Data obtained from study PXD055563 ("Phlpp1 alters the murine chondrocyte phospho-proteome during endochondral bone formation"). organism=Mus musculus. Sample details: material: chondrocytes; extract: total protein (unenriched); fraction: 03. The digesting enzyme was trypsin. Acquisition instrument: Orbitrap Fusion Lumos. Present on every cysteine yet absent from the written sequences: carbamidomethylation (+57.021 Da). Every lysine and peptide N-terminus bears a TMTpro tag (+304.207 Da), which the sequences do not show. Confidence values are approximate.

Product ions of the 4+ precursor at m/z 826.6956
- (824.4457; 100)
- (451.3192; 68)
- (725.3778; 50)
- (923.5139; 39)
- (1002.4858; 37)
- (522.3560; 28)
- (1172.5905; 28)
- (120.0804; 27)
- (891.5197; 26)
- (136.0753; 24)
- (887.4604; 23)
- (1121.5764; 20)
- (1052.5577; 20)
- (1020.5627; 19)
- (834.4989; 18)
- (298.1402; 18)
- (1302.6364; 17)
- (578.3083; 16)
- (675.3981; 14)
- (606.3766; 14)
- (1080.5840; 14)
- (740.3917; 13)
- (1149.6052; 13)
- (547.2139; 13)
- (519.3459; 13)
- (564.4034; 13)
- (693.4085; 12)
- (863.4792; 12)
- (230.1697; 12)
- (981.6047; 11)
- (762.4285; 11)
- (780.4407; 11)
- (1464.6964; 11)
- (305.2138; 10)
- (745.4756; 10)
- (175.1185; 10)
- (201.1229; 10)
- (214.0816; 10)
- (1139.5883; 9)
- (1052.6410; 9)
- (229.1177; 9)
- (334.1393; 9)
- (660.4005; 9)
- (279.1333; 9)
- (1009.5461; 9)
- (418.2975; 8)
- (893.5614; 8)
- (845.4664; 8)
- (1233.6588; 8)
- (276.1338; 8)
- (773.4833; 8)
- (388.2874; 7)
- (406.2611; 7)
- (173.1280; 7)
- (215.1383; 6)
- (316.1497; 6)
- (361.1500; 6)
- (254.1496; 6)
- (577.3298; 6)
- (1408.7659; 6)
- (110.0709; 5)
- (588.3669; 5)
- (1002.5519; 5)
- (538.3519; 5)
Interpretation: SADFVVESIGSEVGTLGFAIEGPSQAK - strong, 90%
PTMs: only the fixed ones; Elemental formula: C135[13C]14H237N31[15N]4O48; Theoretical neutral mass: 3302.7531 Da; Precursor mass error: +0.0 ppm; Matched intensity: 53%; Protein match: Filamin-B (Flnb, Q80X90); Taxon: Mus musculus; Precursor neutral mass: 3302.753 Da; Order not fixed by the main ion series: S1-D3, I9-L16, G17-I20, P23-Q25
Labelled peaks:
120.08 → immonium F
173.13 → internal-SI-CO
201.12 → internal-SI
215.14 → internal-TL
229.12 → internal-VE
276.13 → internal-GFA
298.14 → internal-VES-H2O
305.21 → intact tag
316.15 → internal-VES
334.14 → internal-ADF
451.32 → y1
522.36 → y2
578.31 → b3
725.38 → b4
824.45 → b5
834.50 → y5
891.52 → y6
923.51 → b6
1002.55 → y7-H2O
1020.56 → y7
1052.56 → b7
1121.58 → b8-H2O
1139.59 → b8
1408.77 → y11
Probably co-isolated: TLSSSTQASIEIDSLYEGIDFYTSITR (4+, m/z 826.17): y1 175.12, b2 519.35, y5 577.33, b3 606.38, b4 693.41, y6 740.39, b5 780.44, y7 887.46, y8 1002.49, b7 1009.55, b8 1080.58, y10 1172.59, y12 1464.70